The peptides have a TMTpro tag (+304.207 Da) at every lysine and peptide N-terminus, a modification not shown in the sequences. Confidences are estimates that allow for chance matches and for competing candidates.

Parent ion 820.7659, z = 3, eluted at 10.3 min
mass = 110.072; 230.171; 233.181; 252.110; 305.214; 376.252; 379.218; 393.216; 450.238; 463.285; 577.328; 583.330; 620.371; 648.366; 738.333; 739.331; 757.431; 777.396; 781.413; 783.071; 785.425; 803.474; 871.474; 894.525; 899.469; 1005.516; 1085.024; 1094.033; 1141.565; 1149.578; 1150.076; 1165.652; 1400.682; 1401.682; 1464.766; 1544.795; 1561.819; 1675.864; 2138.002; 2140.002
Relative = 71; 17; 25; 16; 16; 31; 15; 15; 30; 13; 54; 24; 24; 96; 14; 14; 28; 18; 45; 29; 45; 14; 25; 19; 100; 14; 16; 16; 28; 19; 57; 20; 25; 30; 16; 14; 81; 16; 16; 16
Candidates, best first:
- ASNAHNPPSDRDKESNI | 99%
Theoretical neutral mass: 2459.2650 Da
Matched intensity: 68%
Backbone bonds with an ion: 9 of 16
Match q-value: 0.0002
Precursor neutral mass: 2459.276 Da
Stretches of unproven order: P8-D10, R11-D12, K13-I17
Fragment ions: 899.469 = b(6); 648.366 = b(4); 1561.819 = y(11); 110.072 = immonium H; 577.328 = b(3); 781.413 = y(11)(2+); 785.425 = b(5); 376.252 = b(1); 450.238 = b(6)(2+); 757.431 = a(5); 871.474 = a(6); 583.330 = y(7)(2+); 620.371 = a(4); 1165.652 = y(7); 894.525 = y(5); 1675.864 = y(12); 305.214 = tag ion; 1464.766 = y(10); 252.110 = HN internal; 393.216 = b(5)(2+); 1544.795 = y(11)-17; 463.285 = b(2)

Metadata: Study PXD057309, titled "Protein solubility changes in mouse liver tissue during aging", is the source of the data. Sampled organism(s): Mus musculus. Experimental condition: run type: fraction series; material: liver; fraction: 22. The digest was prepared with trypsin. Fragment spectra were generated by HCD and measured on Orbitrap Exploris 480.